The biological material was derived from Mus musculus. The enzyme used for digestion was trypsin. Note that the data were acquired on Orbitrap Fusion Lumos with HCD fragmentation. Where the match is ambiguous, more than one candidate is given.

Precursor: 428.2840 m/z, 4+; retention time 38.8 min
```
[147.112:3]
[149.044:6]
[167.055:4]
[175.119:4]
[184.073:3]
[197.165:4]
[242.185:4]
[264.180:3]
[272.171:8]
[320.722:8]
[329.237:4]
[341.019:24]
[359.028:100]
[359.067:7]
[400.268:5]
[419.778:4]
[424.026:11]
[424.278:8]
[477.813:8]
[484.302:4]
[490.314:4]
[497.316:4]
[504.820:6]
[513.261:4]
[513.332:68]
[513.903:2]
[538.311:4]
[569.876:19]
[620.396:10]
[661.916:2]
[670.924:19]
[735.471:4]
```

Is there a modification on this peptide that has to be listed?
The answer is no.

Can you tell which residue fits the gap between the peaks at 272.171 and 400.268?
A difference of 128.097 is observed; it matches lysine (K), residue mass 128.095.

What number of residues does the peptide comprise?
Residue count: 15.

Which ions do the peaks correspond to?
175.119 [y1], 242.185 [b2], 272.171 [y2], 400.268 [y3], 424.026 [parent-NH3^4], 424.278 [parent-NH3^4+i], 477.813 [y8^2], 490.314 [y13^3], 504.820 [y9-NH3^2], 513.332 [y9^2], 569.876 [y10^2], 620.396 [y11^2], 661.916 [y12-H2O^2], 670.924 [y12^2]

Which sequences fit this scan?
1. KIKTTLAARILTKPR (very high)

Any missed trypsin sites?
The count is 3, after K1, K3 and R9.

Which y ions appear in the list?
y1, y2, y3, y8, y9, y10, y11, y12 and y13.